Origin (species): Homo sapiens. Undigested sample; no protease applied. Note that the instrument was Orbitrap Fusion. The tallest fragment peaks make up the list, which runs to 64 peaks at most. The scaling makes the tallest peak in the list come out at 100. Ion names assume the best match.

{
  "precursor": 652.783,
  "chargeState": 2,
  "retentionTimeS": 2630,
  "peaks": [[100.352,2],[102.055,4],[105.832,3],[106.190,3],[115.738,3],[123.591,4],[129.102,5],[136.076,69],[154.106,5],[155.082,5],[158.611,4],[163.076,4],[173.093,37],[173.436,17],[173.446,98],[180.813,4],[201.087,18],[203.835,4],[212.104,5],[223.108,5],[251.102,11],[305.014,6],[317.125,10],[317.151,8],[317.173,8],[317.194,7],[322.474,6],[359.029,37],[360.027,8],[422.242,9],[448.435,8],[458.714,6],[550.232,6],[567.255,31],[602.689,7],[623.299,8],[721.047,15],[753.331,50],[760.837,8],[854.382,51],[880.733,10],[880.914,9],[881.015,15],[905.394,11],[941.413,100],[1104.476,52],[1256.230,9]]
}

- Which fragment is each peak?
  102.055 Imm-E | 136.076 Imm-Y | 173.093 a2 | 201.087 b2 | 223.108 YS-CO internal | 251.102 YS internal | 550.232 y4-NH3 | 567.255 y4 | 753.331 y5 | 854.382 y6 | 941.413 y7 | 1104.476 y8

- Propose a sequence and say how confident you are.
  AEYSTWNRDY
Confidence in the match: very high

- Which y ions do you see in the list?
  y4, y5, y6, y7 and y8.

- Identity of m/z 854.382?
  At m/z 854.382 the ion is y6, which denotes the last 6 residues (TWNRDY), charge 1+.

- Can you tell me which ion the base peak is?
  That peak, m/z 941.413, is y7: the last 7 residues (STWNRDY), charge 1+.